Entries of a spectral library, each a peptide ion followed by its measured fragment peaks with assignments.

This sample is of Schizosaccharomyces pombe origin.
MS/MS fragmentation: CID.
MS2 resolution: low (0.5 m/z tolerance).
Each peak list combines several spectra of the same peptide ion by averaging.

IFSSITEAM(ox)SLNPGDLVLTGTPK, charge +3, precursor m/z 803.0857
BEGIN PEAKS
345.30 / 27.2 <y3>
384.30 / 7.3 <y4-H2O>
503.20 / 9.3 <y5>
530.30 / 8.4 <b5-H2O>
540.50 / 7.4 <y11-H2O^2>
548.30 / 13.8 <b5>
549.40 / 15.0 <y11^2>
597.50 / 25.3 <y12-H2O^2>
606.40 / 9.9 <y12^2>
616.40 / 14.7 <y6>
654.00 / 7.6 <y13-H2O^2>
697.40 / 8.7 <y7-H2O or y14-H2O^2>
710.30 / 11.8
715.50 / 9.6 <y7>
733.00 / 6.6 <b14^2>
739.70 / 14.5
750.60 / 7.1
759.20 / 6.8
762.00 / 8.7
767.70 / 20.8
770.80 / 10.4
772.40 / 16.4
773.70 / 7.3
775.70 / 8.7
776.80 / 17.3
778.30 / 7.2 <b7>
779.20 / 7.9
781.00 / 11.1
782.20 / 14.1
785.20 / 35.6
786.00 / 6.9
788.20 / 10.2
791.20 / 100.0
793.80 / 11.6
847.30 / 11.5 <b16^2>
870.90 / 13.5
896.40 / 15.1 <b17^2>
921.70 / 79.6 <y18-H2O^2>
930.70 / 12.2 <y18^2>
932.60 / 7.9
943.80 / 10.0
953.00 / 13.2 <b18^2>
953.80 / 21.0
978.00 / 9.5
985.60 / 9.5
991.90 / 44.7
994.30 / 9.1
996.60 / 9.8 <b9>
1003.50 / 21.1 <b19^2>
1014.20 / 20.8
1021.30 / 8.0
1023.20 / 69.2 <b20-H2O^2>
1032.00 / 17.9 <b20^2>
1032.60 / 13.9
1065.20 / 45.4 <y21-H2O^2>
1072.30 / 7.4
1073.70 / 11.3
1079.50 / 7.3
1082.70 / 29.5 <b21^2>
1097.60 / 13.2 <y11>
1178.40 / 10.4
1196.50 / 15.9 <b11>
1211.70 / 8.6 <y12>
1310.60 / 12.5 <b12>
END PEAKS
Est. probability: 99%

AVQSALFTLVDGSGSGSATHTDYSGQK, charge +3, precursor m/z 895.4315
BEGIN PEAKS
457.40 / 6.0 <b5>
570.20 / 4.5 <b6>
582.20 / 4.4 <y5>
598.00 / 4.3
669.80 / 7.6 <y13^2>
689.40 / 4.3
698.40 / 13.2 <y14^2>
717.40 / 5.5
738.10 / 6.4
742.00 / 13.9 <y15^2>
753.40 / 4.3
761.50 / 7.2
764.60 / 4.2
770.50 / 34.7 <y16^2>
771.30 / 12.4
800.60 / 4.2
810.70 / 5.6
818.50 / 13.8 <b8>
819.40 / 8.4 <b8+i>
824.00 / 4.5
827.70 / 35.3 <y17^2>
828.70 / 19.8
832.90 / 26.9
838.80 / 14.5 <y25^3>
841.30 / 6.4
842.30 / 6.7
854.10 / 4.4
859.60 / 6.3
860.10 / 12.8
860.50 / 13.7
861.80 / 4.6
863.60 / 4.8
864.50 / 7.1
867.30 / 6.3
868.40 / 21.5 <y18-H2O^2>
869.10 / 8.2
874.20 / 8.9
886.10 / 11.4
913.50 / 10.3 <b9-H2O>
924.80 / 6.0
931.40 / 8.5 <b9>
934.00 / 21.9 <y19^2>
934.60 / 7.7
984.70 / 32.0 <y20^2>
985.40 / 10.4 <b21-H2O^2>
1030.60 / 11.2 <b10>
1040.60 / 5.0
1049.10 / 11.9 <y21-H2O^2>
1049.80 / 7.0
1058.20 / 68.6 <y21^2>
1105.60 / 15.6 <y22-H2O^2>
1106.40 / 6.9
1114.60 / 100.0 <y22^2>
1115.60 / 11.9
1116.90 / 5.6
1145.50 / 7.5 <b11>
1150.30 / 14.1 <y23^2>
1184.70 / 7.9
1188.60 / 5.3
1193.60 / 28.7 <y24^2>
1240.00 / 5.6
1248.60 / 9.4 <y25-H2O^2>
1257.70 / 12.4 <y25^2>
1289.40 / 4.2
END PEAKS
Est. probability: 99%

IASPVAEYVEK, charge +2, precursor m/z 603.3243
BEGIN PEAKS
185.10 / 1.6
249.20 / 1.4
266.10 / 3.4
272.10 / 4.8 <b3>
459.30 / 1.2
466.80 / 1.6
467.90 / 17.9 <y8^2>
469.20 / 1.0
493.40 / 1.7
502.40 / 100.0 <y9-H2O^2>
503.30 / 1.4
511.40 / 38.7 <y9^2>
512.40 / 1.1
518.80 / 3.1
530.40 / 1.9
537.60 / 2.4
538.40 / 4.7 <y4>
539.30 / 1.4
546.80 / 1.4
547.50 / 1.2
551.60 / 1.3
554.40 / 1.2
556.40 / 5.7
559.30 / 1.2
562.10 / 1.3
566.30 / 1.0
567.50 / 2.9
568.10 / 6.2
570.60 / 1.0
572.00 / 1.5
572.70 / 2.7
575.50 / 1.0
576.40 / 1.7
650.30 / 1.7
651.30 / 2.7 <b7-NH3>
661.10 / 1.1
667.50 / 3.1 <y5>
668.30 / 1.3
680.50 / 1.5
711.40 / 1.1
738.30 / 9.9 <y6>
739.30 / 3.3 <y6+i>
758.40 / 1.4
776.50 / 3.5
837.30 / 3.8 <y7>
838.40 / 1.3 <y7+i>
927.50 / 2.8
928.40 / 3.5
929.50 / 2.0
934.50 / 23.1 <y8>
935.50 / 7.4 <y8+i>
1021.50 / 23.5 <y9>
1022.50 / 6.5 <y9+i>
1092.60 / 2.2 <y10>
END PEAKS
Est. probability: 99%